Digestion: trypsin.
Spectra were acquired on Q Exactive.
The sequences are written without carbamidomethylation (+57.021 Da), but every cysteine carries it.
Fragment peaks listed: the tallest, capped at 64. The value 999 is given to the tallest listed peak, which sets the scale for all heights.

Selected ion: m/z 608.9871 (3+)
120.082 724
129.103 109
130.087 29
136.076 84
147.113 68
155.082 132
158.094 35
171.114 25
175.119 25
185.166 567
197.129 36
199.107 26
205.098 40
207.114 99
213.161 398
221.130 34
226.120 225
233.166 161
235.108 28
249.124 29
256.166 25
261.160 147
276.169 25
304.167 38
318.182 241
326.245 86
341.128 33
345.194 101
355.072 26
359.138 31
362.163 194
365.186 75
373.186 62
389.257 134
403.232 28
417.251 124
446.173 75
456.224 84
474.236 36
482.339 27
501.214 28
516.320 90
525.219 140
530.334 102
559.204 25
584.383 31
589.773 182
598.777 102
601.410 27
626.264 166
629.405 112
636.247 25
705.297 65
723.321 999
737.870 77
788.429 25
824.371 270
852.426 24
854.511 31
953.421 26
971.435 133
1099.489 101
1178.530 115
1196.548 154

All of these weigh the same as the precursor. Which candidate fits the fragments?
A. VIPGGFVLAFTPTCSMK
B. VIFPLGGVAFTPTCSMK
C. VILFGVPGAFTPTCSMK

Option: C; peptide: VILFGVPGAFTPTCSMK. Number of matched b and y ions: 10 for A, 10 for B and 16 for C.

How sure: 0.99
Explained peaks: imm F 120.082; y1-H2O 129.103; y1-NH3 130.087; y1 147.113; internal PG 155.082; internal TP-CO 171.114; a2 185.166; internal VP 197.129; internal TP 199.107; internal FG 205.098; b2 213.161; internal FT-CO 221.130; internal PGA 226.120; internal LF-CO 233.166; internal FT 249.124; internal LF 261.160; internal FGV 304.167; internal LFG 318.182; b3 326.245; internal PTC-H2O 341.128; internal PTC 359.138; y6++ 362.163; y3 365.186; internal PGAF 373.186; internal LFGV 417.251; internal PTCS 446.173; internal PGAFT 474.236; y4 525.219; b5 530.334; y11-H2O++ 589.773; y11++ 598.777; a6 601.410; y5 626.264; b6 629.405; y6 723.321; y7 824.371; b9 854.511; y8-H2O 953.421; y8 971.435; y10 1099.489; y11-H2O 1178.530; y11 1196.548